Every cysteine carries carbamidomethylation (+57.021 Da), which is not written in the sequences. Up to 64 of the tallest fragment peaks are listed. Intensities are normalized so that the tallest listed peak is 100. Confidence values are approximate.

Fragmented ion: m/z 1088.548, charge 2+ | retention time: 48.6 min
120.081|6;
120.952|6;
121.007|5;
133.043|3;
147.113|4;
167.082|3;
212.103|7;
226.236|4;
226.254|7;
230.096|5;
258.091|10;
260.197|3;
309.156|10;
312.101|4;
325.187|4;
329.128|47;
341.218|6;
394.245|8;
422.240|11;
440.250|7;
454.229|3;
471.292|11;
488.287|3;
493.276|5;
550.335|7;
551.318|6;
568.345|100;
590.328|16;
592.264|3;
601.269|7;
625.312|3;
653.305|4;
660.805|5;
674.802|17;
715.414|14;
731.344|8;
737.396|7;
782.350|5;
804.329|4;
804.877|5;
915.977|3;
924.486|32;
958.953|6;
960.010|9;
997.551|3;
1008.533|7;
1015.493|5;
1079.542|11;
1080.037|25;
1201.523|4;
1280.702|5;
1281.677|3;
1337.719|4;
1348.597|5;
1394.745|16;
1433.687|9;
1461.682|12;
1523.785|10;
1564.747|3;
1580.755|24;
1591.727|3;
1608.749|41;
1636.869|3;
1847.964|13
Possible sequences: no reliable match

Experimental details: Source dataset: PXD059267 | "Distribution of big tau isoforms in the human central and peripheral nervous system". Sample organism: Homo sapiens. The protease here was trypsin. The instrument was Orbitrap Exploris 480, and the fragmentation method was HCD.